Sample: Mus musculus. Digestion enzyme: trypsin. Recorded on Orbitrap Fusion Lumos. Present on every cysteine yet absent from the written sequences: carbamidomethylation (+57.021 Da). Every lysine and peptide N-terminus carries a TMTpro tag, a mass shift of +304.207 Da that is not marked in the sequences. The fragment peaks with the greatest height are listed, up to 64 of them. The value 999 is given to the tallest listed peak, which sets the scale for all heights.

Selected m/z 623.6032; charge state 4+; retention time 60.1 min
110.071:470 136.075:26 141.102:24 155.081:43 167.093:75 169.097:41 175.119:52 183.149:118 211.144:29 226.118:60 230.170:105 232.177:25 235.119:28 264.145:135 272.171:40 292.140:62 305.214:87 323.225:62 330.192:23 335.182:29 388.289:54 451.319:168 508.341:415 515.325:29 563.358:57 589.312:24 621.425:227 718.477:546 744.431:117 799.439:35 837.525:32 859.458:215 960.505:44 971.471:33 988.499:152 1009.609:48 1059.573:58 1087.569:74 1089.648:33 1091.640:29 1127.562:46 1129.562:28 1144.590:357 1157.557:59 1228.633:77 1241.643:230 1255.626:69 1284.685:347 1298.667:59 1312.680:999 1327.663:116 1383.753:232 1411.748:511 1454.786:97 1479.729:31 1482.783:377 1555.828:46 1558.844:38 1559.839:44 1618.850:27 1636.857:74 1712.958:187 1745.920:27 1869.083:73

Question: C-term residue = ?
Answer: Residue: lysine (K).

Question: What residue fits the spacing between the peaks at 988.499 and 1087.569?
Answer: The step is 99.070; valine (V) has residue mass 99.068 and matches it.

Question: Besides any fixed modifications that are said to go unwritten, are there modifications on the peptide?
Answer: No, nothing to report.

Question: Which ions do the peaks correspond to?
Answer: {"y1 +K": 451.319, "y2 +G": 508.341, "y3 +L": 621.425, "y4 +P": 718.477, "y7 +PGH": 1009.609, "b4": 744.431, "b5 +D": 859.458, "b6 +E": 988.499, "b7 +V": 1087.569, "b8 +G": 1144.590, "b9 +P": 1241.643, "b10 +A": 1312.680, "b11 +V": 1411.748, "b12 +A": 1482.783, "b14 +PG": 1636.857, "b2-NH3": 515.325, "b6-NH3": 971.471, "b8-NH3": 1127.562, "b14-H2O": 1618.850, "a6": 960.505, "a7": 1059.573, "a10": 1284.685, "a11": 1383.753, "a12": 1454.786, "internal-PA-CO": 141.102, "internal-GP": 155.081, "internal-PA": 169.097, "internal-PL-CO": 183.149, "internal-PL": 211.144, "internal-GPA": 226.118, "internal-HP": 235.119, "internal-PGH": 292.140, "imm(H)": 110.071, "whole tag": 305.214}

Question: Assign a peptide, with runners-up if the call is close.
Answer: {"ARPDDEVGPAVAPGHPLGK": 0.99}

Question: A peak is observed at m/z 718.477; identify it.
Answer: m/z 718.477 is labelled y4, which refers to the last 4 residues (PLGK), charge 1+.

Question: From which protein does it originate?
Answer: Choline/ethanolamine transporter FLVCR1 (Flvcr1, B2RXV4), residues 2 to 20.